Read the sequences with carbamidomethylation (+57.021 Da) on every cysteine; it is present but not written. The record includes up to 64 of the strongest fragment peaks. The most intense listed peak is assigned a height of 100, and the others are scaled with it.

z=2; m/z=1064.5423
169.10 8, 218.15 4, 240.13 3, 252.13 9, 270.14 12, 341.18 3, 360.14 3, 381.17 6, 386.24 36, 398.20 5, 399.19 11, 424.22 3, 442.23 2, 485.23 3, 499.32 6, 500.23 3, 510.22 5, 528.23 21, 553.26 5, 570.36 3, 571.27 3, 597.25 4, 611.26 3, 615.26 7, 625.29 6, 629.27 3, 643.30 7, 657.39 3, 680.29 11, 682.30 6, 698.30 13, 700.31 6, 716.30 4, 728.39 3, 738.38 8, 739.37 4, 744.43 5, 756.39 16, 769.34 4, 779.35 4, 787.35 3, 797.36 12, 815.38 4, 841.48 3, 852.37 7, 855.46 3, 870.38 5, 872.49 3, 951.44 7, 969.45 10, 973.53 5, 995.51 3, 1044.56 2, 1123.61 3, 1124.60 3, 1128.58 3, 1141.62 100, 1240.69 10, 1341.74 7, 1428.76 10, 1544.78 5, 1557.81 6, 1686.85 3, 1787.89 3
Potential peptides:
1. ATPATEESTVPATQSSALPAAK (98%)
Mods: none | Formula: C90H150N24O35 | Calculated monoisotopic mass: 2127.0695 Da | Precursor mass error: +0.2 ppm | Matched intensity: 71% | Cleavages seen: 17 of 21 | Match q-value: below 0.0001 | Protein's organism: Mus musculus | Order not fixed by the main ion series: A1-P3, P19-A20, A21-K22
Interpreted peaks:
169.10: PA internal
218.15: y_2
240.13: PAA internal
252.13: b_3-H2O
270.14: b_3
341.18: b_4
360.14: TEE internal
386.24: y_4
398.20: PATQ internal
399.19: PATE internal
424.22: b_5-H2O
442.23: b_5
485.23: PATQS internal
499.32: y_5
528.23: PATEE internal
553.26: b_6-H2O
570.36: y_6
571.27: b_6
615.26: PATEES internal
657.39: y_7
682.30: b_7-H2O
700.31: b_7
744.43: y_8
769.34: b_8-H2O
787.35: b_8
855.46: y_9-NH3
870.38: b_9-H2O
872.49: y_9
969.45: b_10-H2O
973.53: y_10
1044.56: y_11
1123.61: y_12-H2O
1124.60: y_12-NH3
1141.62: y_12
1240.69: y_13
1341.74: y_14
1428.76: y_15
1557.81: y_16
1686.85: y_17
1787.89: y_18

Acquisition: Material from Mus musculus was analysed. The peptides come from proteins digested with trypsin. MS instrument: Q Exactive Plus | fragmentation: HCD.